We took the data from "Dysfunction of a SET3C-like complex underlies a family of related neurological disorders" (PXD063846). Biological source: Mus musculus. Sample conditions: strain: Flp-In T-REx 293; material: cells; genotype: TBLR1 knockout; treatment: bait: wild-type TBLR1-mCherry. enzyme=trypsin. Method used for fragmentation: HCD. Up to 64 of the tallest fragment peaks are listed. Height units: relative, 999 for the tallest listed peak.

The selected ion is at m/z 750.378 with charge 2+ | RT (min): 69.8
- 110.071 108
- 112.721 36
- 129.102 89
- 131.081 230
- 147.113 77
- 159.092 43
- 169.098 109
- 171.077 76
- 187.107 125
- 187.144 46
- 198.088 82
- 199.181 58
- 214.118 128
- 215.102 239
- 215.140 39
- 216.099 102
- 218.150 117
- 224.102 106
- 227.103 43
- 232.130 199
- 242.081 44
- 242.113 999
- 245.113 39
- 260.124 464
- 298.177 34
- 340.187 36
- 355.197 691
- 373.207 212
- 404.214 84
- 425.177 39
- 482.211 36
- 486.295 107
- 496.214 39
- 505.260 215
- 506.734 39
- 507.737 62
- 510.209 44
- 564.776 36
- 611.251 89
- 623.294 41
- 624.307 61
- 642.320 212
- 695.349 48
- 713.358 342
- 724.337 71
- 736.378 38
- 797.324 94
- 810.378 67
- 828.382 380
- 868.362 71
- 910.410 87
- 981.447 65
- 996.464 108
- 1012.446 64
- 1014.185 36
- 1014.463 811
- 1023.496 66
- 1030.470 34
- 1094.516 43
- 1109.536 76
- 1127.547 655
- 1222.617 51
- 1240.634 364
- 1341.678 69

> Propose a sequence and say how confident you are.
[Carbamidomethyl]-TTIIWDAHTGEAK (highly likely)

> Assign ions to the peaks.
ion	m/z
immonium H	110.071
y1-H2O	129.102
a1	131.081
y1	147.113
immonium W	159.092
int(TI-CO)	187.144
int(TI)	215.140
y2	218.150
a2	232.130
b2-H2O	242.113
b2	260.124
b3-H2O	355.197
b3	373.207
y4	404.214
int(DAHT)	425.177
b4	486.295
y5	505.260
y9^2	507.737
int(WDAH)	510.209
y6-H2O	624.307
y6	642.320
y7-H2O	695.349
y7	713.358
y8-H2O	810.378
y8	828.382
y9	1014.463
y10-H2O	1109.536
y10	1127.547
y11-H2O	1222.617
y11	1240.634
y12	1341.678

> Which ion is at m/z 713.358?
The signal at m/z 713.358 is annotated y7: the last 7 residues (AHTGEAK), charge 1+.

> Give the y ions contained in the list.
y1, y2, y4, y5, y6, y7, y8, y9, y10, y11 and y12.

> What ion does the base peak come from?
m/z 242.113 is due to b2-H2O, that is, the first 2 residues (TT), charge 1+ after loss of water.

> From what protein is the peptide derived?
F-box-like/WD repeat-containing protein TBL1X (Tbl1x, Q9QXE7), residues 302 to 314; number of other genes with the same peptide: 1.